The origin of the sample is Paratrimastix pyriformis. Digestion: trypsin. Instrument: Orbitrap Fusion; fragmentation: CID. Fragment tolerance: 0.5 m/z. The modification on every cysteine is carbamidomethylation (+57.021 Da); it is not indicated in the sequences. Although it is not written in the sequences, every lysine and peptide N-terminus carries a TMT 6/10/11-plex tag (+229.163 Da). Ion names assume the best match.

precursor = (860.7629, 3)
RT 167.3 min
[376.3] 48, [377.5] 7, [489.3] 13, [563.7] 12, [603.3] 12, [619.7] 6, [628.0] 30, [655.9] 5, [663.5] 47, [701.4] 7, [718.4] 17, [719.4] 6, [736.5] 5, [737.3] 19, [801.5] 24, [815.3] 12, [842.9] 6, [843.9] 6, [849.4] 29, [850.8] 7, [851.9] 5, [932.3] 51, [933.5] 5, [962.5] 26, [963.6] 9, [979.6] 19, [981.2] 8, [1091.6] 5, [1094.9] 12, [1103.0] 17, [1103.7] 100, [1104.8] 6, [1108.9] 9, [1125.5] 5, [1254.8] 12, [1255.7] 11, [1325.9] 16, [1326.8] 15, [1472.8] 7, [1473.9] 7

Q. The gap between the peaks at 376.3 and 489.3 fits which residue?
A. The spacing of 113.0 matches leucine or isoleucine (L/I), whose residue mass is 113.1.

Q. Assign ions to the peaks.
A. {"y1": 376.3, "y1 M+1": 377.5, "y2": 489.3, "y3": 603.3, "b8++": 628.0, "b9++": 663.5, "y4-NH3": 701.4, "y4": 718.4, "b10++": 737.3, "b5": 815.3, "b12-H2O++": 849.4, "b13++": 932.3, "b6": 962.5, "b6 M+1": 963.6, "y6": 979.6, "y7-NH3": 1091.6, "b16++": 1103.0, "b8": 1254.8, "b10": 1472.8, "b10 M+1": 1473.9}

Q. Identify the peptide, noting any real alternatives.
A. TAYSYFYEAFENFDNLK
Conf.: 99%

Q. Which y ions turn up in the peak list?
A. y1, y2, y3, y4 and y6.

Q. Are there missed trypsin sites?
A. Zero.

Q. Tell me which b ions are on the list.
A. b5, b6, b8, b9, b10, b13 and b16.